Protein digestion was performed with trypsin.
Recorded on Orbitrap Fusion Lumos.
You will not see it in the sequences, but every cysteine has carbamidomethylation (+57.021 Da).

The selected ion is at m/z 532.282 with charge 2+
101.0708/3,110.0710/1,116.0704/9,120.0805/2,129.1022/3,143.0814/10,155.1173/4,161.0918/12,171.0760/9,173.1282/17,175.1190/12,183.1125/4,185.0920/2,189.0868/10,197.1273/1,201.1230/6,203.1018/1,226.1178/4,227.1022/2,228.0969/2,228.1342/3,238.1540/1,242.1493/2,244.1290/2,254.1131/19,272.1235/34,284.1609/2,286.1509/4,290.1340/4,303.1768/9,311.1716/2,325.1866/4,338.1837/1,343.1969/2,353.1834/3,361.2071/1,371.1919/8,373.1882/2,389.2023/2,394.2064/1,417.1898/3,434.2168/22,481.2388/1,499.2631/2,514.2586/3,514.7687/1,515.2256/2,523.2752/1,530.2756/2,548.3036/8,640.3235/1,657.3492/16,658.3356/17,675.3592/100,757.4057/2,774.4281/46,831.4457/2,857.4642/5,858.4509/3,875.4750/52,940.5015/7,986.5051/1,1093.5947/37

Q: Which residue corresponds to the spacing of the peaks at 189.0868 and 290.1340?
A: Gap of 101.0472 observed, consistent with residue mass 101.0477 for threonine (T).

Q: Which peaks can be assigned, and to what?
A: 175.12 y1; 303.18 y2; 434.22 y3; 675.36 y5; 338.18 y5²⁺; 774.43 y6; 875.48 y7; 189.09 b2; 290.13 b3; 389.20 b4; 286.15 y2-NH3; 417.19 y3-NH3; 530.28 y4-NH3; 658.34 y5-NH3; 757.41 y6-NH3; 857.46 y7-H2O; 858.45 y7-NH3; 171.08 b2-H2O; 272.12 b3-H2O; 371.19 b4-H2O; 161.09 a2; 361.21 a4; 523.28 parent-H2O²⁺; 173.13 internal-TV-CO; 183.11 internal-TV-H2O; 185.09 internal-TT-H2O; 201.12 internal-TV; 203.10 internal-TT; 228.13 internal-VQ; 242.15 internal-QL; 373.19 internal-QLM; 101.07 immonium Q

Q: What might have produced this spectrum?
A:
  STTVQLMQR - near certain